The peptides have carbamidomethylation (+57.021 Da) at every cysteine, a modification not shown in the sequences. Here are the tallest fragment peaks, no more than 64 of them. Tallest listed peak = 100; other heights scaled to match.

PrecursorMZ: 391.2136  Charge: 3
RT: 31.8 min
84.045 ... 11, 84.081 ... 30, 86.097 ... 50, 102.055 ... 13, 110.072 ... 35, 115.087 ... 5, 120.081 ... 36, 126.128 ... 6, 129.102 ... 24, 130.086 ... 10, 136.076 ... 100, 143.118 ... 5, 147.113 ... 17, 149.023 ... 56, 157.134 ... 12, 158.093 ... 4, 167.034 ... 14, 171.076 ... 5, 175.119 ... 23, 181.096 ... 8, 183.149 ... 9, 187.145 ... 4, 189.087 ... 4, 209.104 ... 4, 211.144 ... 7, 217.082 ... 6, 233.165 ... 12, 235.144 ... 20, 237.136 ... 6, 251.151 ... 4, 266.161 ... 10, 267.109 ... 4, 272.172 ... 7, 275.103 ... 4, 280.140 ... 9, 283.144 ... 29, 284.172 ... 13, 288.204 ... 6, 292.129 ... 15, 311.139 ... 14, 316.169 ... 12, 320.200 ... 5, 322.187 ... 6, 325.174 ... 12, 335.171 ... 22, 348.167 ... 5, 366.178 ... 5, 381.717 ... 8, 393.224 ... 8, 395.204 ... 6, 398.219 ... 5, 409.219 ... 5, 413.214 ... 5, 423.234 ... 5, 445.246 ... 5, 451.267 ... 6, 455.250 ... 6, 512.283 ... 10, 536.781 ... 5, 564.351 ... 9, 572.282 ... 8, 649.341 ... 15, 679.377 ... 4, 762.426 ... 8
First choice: VYFLHVEHK (confident, 99%)
Mods: none; Calculated monoisotopic mass: 1170.6186 Da; Cleavages seen: 8 of 8; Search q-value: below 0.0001; Protein match: WD40-like repeat/amidohydrolase domain protein (MXAN_0075, Q1DG65); Location: 480-488; Species: Myxococcus xanthus
Fragment matches:
* 84.045 = immonium E-18
* 84.081 = immonium K-17
* 86.097 = immonium L/I
* 102.055 = immonium E
* 110.072 = immonium H
* 120.081 = immonium F
* 129.102 = y1-18
* 130.086 = y1-17
* 136.076 = immonium Y
* 147.113 = y1
* 235.144 = a2
* 237.136 = int. HV
* 251.151 = int. LH
* 266.161 = y2-18
* 267.109 = int. EH
* 283.144 = int. YF-28
* 284.172 = y2
* 311.139 = int. YF
* 316.169 = y5-18(2+)
* 325.174 = y5(2+)
* 348.167 = int. HVE-18
* 366.178 = int. HVE
* 381.717 = y6(2+)
* 395.204 = y3-18
* 398.219 = int. FLH
* 413.214 = y3
* 455.250 = y7(2+)
* 512.283 = y4
* 536.781 = y8(2+)
* 649.341 = y5
* 762.426 = y6

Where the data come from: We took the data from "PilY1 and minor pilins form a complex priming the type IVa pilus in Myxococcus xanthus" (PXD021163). Organism of origin: Myxococcus xanthus DK 1622. Conditions of this sample: strain: DK1622 derivative. Digestion: trypsin. Instrument: Q Exactive.